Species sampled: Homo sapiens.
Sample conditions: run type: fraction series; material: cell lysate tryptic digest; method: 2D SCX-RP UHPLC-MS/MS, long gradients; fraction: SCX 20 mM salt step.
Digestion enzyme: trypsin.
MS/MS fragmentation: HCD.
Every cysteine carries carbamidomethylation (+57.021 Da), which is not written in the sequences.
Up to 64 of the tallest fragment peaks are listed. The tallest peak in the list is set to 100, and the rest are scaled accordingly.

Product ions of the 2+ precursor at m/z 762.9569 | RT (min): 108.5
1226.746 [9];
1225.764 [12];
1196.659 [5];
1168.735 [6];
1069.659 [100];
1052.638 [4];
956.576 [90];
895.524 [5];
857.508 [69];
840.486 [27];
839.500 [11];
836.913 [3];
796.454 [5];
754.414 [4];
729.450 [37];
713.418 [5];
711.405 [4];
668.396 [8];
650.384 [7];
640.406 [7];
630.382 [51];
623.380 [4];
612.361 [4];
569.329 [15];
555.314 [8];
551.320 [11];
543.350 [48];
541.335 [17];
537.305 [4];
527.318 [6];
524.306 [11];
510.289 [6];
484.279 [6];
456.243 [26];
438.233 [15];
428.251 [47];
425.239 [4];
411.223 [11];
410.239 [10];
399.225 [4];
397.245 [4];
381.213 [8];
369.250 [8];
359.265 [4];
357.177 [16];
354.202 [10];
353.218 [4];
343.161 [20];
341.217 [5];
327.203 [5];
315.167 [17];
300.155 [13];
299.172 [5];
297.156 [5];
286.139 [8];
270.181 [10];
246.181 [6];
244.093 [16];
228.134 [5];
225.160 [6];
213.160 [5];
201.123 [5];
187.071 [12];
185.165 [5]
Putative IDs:
#1 LGQ[Deamidated]GVLVQVSPSLVK	secure
Mods: deamidation on Q3 | Formula: C69H121N17O21 | Theoretical neutral mass: 1523.8923 Da | Mass error: +4.6 ppm | Intensity explained: 84% | Backbone bonds with an ion: 10 of 14 | From protein: Exosome complex component RRP4 (EXOSC2, Q13868) | Protein positions: 166-180 | Observed mass: 1523.899 Da | Order taken from the database: L1-Q3, P11-S12, V14-K15
Peak annotations:
ion	m/z
y2+	246.181
y3+	359.265
y5+	543.350
y6+	630.382
y7+	729.450
y8+	857.508
y9+	956.576
y10+	1069.659
y11+	1168.735
b3+	300.155
b4+	357.177
b5+	456.243
b6+	569.329
b7+	668.396
b8+	796.454
b9+	895.524
y8-H2O+	839.500
y8-NH3+	840.486
y10-NH3+	1052.638
b5-H2O+	438.233
b6-H2O+	551.320
b7-H2O+	650.384
a5+	428.251
a6+	541.335
a7+	640.406
int. VL-CO	185.165
int. GQ[Deamidated]	187.071
int. SL	201.123
int. VL	213.160
int. VQ	228.134
int. GQ[Deamidated]G	244.093
int. GVL	270.181
int. Q[Deamidated]GV	286.139
int. QVS-H2O	297.156
int. QVS	315.167
int. VQV	327.203
int. LVQ	341.217
int. GQ[Deamidated]GV	343.161
int. GVLV	369.250
int. PSLV	397.245
int. Q[Deamidated]GVL	399.225